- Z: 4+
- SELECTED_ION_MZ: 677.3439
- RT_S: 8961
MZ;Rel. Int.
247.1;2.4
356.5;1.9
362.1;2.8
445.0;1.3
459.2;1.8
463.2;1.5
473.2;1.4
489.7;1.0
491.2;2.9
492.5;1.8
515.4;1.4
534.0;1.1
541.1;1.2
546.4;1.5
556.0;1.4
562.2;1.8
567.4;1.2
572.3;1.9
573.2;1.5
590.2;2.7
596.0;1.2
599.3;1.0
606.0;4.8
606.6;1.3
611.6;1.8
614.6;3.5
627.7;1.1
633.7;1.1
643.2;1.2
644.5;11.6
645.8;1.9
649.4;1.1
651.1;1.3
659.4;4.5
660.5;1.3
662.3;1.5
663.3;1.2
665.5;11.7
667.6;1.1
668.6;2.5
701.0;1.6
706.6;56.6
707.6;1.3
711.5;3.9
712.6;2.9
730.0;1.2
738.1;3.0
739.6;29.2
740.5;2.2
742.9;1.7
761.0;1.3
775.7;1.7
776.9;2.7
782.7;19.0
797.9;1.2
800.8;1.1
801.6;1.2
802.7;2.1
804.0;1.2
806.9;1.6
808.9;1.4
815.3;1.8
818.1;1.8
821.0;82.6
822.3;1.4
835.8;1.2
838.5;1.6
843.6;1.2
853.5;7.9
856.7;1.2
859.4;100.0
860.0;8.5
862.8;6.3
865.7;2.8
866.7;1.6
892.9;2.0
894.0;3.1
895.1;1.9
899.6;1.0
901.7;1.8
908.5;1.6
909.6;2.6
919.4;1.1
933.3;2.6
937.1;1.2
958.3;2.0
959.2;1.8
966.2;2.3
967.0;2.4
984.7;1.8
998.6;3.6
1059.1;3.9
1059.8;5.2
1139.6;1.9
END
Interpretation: MDDEVWDVLEEVIREHPVLLNR
Confidence in the match: confident
Also possible: none found
Modifications: none | Intensity explained: 68% | Bonds covered: 10 of 21 | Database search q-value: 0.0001 | Order not fixed by the main ion series: M1-D2, D7-L9, E11-R14, E15-H16, V18-R22
Peak annotations: 247.1 b(2), 362.1 b(3), 491.2 b(4), 590.2 b(5), 614.6 y(5), 644.5 y(16)(3+), 706.6 y(17)(3+), 711.5 y(6), 738.1 y(12)(2+), 739.6 y(18)(3+), 782.7 y(19)(3+), 802.7 y(13)(2+), 821.0 y(20)(3+), 859.4 y(14)(2+) or y(21)(3+), 865.7 b(14)(2+), 966.2 y(16)(2+), 998.6 b(16)(2+), 1059.1 y(17)(2+)

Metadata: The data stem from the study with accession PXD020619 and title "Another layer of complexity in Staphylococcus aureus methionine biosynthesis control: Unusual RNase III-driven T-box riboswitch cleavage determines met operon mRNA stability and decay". The sample under study is from Staphylococcus aureus subsp. aureus str. Newman. The protease here was trypsin. Frag. method: CID. Fragment m/z values are accurate only to about 0.5.